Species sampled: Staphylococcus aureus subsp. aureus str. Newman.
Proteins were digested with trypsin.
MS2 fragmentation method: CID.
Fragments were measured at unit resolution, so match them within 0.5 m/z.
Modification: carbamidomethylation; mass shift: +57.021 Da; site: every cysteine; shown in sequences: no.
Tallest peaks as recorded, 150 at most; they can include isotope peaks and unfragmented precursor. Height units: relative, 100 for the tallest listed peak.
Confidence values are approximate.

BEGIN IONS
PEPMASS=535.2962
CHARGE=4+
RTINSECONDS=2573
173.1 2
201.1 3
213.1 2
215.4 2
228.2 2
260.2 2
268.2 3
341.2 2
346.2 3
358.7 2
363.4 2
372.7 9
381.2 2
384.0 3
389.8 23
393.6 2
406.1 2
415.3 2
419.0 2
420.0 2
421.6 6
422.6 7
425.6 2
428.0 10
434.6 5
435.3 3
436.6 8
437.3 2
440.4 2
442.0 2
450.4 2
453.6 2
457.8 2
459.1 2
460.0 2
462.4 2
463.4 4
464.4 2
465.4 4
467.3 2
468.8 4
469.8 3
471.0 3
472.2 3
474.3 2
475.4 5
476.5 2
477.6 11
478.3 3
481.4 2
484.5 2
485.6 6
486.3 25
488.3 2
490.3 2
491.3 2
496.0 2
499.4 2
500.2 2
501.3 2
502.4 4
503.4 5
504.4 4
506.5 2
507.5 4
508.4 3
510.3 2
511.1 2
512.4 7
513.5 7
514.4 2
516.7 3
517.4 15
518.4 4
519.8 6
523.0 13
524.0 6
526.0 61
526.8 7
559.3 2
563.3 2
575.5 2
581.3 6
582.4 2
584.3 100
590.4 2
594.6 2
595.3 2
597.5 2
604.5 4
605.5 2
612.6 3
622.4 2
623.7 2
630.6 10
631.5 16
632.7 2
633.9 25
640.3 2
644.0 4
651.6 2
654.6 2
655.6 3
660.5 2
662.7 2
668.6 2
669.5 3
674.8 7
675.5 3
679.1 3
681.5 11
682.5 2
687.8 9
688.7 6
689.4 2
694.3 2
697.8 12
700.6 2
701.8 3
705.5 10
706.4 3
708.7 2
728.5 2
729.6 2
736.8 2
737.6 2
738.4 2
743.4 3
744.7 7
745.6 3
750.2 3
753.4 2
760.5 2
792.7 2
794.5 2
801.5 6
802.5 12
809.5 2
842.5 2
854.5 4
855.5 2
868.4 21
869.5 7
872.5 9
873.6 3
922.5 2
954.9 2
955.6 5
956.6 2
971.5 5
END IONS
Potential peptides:
1) R(+10.01)VGGSNYQVPVEVR(+10.01)PER(+10.01)R(+10.01): 85%
Error: +1.6 ppm
Matched intensity: 34%
Source protein: Small ribosomal subunit protein uS7 (rpsG, A6QEJ8)
Position in protein: 79-96
Precursor neutral mass: 2137.156 Da
Order not shown by the fragments: R1-S5, V9-E12, R14-R18
Peak annotations: 372.7 (b7^2+ or y5^2+) | 436.6 (b8^2+) | 467.3 (b5) | 486.3 (b9^2+ or y7^2+) | 526.0 (b10-H2O^2+) | 581.3 (b6) | 582.4 (b6 isotope) | 584.3 (b11^2+ or y9^2+) | 633.9 (y10^2+) | 697.8 (y11^2+) | 743.4 (y5) | 842.5 (y6) | 872.5 (b8) | 873.6 (b8 isotope)